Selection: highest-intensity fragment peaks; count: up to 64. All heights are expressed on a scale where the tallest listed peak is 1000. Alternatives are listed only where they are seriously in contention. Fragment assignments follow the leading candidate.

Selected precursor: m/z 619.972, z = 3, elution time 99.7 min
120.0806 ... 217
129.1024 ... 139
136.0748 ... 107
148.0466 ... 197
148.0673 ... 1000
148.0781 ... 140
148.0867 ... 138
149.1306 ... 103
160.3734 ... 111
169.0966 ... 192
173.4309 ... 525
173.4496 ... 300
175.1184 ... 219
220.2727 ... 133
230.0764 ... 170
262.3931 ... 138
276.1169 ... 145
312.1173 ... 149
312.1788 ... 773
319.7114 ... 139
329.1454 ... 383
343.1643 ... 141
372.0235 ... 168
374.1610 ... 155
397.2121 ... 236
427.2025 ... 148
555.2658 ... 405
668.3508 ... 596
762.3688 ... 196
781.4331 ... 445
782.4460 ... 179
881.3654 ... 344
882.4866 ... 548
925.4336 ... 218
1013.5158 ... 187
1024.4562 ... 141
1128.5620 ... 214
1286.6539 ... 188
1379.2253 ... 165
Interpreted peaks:
- y1, 175.1184
- y2, 312.1788
- y3, 427.2025
- y4, 555.2658
- y5, 668.3508
- y6, 781.4331
- y7, 882.4866
- y8, 1013.5158
- b3, 329.1454
- y2-NH3^2, 148.0781
- b3-NH3, 312.1173
- internal NDL, 343.1643
Leading candidate: VNDLMGTNMTILQDHR
ID confidence: 0.99
Not ruled out: n/a
Elemental formula: C76H128N24O26S2 | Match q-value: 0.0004 | Source protein: Centrosomal protein of 63 kDa (Cep63, Q3UPP8) | Precursor neutral mass: 1856.894 Da | Residues whose order the peaks leave open: V1-D3, L4-N8

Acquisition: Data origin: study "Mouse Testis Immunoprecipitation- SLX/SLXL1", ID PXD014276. organism=Mus musculus. Conditions of this sample: material: testis lysate; treatment: SLX/SLXL1 antibody immunoprecipitation. For digestion, trypsin was used. Precursors were fragmented using HCD.